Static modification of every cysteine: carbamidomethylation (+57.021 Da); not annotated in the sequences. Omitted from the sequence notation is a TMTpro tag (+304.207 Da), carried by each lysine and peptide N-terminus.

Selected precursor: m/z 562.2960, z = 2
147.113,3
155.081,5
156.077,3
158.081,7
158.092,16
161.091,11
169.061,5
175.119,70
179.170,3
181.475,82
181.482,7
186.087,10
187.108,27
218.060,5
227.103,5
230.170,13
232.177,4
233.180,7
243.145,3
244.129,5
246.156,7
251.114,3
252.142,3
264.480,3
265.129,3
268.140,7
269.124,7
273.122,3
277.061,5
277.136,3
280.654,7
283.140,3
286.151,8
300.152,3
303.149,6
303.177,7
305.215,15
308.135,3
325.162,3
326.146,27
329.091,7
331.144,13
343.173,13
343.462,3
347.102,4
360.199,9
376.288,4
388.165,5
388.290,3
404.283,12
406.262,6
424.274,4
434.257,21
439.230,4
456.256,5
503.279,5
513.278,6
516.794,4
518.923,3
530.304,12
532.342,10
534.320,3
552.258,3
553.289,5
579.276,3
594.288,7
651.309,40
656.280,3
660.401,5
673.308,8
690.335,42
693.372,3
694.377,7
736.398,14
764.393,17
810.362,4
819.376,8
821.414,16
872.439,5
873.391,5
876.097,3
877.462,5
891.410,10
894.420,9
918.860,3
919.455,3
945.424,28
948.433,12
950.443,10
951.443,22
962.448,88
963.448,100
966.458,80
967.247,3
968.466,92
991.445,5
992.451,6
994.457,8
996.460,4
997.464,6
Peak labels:
175.119,y1
303.177,y2
360.199,y3
530.304,y5
690.335,y6
434.257,b1
594.288,b2
651.309,b3
764.393,b4
821.414,b5
158.092,y1-17
286.151,y2-17
343.173,y3-17
456.256,y4-17
513.278,y5-17
673.308,y6-17
406.262,a1
736.398,a4
553.289,prec-18(2+)
331.144,internal CGL
388.165,internal CGLG
305.215,cleaved tag
Best match: ECGLGQR
How sure: firm, 99%
PTMs: only the fixed ones
Theoretical neutral mass: 1122.5776 Da
Precursor error: -0.2 ppm
Intensity explained: 28%
Taxon: Mus musculus
Neutral mass: 1122.577 Da

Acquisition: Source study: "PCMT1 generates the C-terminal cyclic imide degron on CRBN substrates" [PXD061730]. The study's record names Homo sapiens and Mus musculus. Sample details: run type: fraction series; material: hippocampus; tmt channels: wild type and Crbn knockout mice (4 each); fraction: 14. Protease used: trypsin. Setup: Orbitrap Eclipse, HCD.